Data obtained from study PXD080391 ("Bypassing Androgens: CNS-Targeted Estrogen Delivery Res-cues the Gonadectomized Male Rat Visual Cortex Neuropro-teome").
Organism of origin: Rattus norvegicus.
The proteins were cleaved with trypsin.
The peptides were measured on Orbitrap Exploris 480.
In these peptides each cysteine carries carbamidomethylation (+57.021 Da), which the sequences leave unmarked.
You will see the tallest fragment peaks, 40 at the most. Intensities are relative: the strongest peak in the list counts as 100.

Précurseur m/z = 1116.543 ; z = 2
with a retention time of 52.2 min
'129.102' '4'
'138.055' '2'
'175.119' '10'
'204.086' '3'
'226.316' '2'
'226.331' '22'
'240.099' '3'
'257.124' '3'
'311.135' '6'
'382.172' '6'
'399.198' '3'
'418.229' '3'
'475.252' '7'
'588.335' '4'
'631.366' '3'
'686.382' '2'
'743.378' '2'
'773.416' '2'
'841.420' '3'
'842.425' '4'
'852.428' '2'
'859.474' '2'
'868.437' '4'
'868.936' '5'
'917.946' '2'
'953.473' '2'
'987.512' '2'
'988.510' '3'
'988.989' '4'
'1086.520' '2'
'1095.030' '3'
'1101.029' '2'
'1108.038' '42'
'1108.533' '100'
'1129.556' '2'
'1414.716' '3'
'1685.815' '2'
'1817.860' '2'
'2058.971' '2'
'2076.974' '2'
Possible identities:
1. QQAAMGSQGNLSAEVEQATRR, strong
Modifications: none | Chemical formula: C88H150N32O34S | Theoretical neutral mass: 2231.0713 Da | Backbone bonds with an ion: 6 of 20 | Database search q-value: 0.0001 | Precursor neutral mass: 2231.071 Da | Order not fixed by the main ion series: M5-A13, V15-E16, Q17-R20
Explained peaks: 175.119 is y1, 240.099 is b2-17, 257.124 is b2, 311.135 is b3-17, 382.172 is b4-17, 399.198 is b4, 631.366 is y5, 743.378 is y6-17, 859.474 is y7, 988.510 is y8, 1108.038 is parent-17^2, 1108.533 is parent-17^2 isotope, 1129.556 is y10-17, 1685.815 is y16-17